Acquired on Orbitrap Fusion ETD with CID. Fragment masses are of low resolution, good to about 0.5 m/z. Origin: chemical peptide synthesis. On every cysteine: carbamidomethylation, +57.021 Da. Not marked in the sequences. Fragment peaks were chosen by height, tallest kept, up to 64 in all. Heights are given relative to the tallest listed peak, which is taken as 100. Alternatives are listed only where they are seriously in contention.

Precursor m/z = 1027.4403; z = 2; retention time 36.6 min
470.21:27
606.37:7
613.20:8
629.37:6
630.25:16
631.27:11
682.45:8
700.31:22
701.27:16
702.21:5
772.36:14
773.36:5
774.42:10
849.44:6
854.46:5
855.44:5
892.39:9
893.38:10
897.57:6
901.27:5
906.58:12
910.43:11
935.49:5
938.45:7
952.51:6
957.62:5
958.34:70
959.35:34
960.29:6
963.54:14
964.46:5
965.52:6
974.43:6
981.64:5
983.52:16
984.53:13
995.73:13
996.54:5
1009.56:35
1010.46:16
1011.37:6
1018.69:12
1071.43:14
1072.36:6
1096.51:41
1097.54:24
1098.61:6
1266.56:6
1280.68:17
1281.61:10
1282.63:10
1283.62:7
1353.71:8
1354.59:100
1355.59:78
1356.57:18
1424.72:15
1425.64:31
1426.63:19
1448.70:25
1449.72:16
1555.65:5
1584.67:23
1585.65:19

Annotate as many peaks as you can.
470.21 (y4), 613.20 (y5-NH3), 630.25 (y5), 682.45 (b6-H2O), 700.31 (b6), 701.27 (y6), 702.21 (y6 iso1), 772.36 (y7), 773.36 (y7 iso1), 897.57 (y16-H2O++), 901.27 (y8), 906.58 (y16++), 958.34 (y9), 959.35 (y9 iso1), 965.52 (b8-H2O), 983.52 (b8), 984.53 (b8 iso1), 1018.69 (prec-H2O++), 1071.43 (y10), 1072.36 (y10 iso1), 1096.51 (b9), 1097.54 (b9 iso1), 1282.63 (b11), 1283.62 (b11 iso1), 1353.71 (b12), 1354.59 (y12), 1355.59 (y12 iso1), 1424.72 (b13), 1425.64 (y13), 1426.63 (y13 iso1), 1584.67 (b14), 1585.65 (b14 iso1)

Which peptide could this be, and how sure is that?
LEQEEAPWIGEAACPGCH
How sure: confident, 99%

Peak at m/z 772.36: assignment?
The ion observed at m/z 772.36 is y7. It represents the last 7 residues (AACPGCH), charge 1+.

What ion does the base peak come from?
The signal at m/z 1354.59 corresponds to y12, namely the last 12 residues (PWIGEAACPGCH), charge 1+.

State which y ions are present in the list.
y4, y5, y6, y7, y8, y9, y10, y12, y13 and y16.

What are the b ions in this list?
b6, b8, b9, b11, b12, b13 and b14.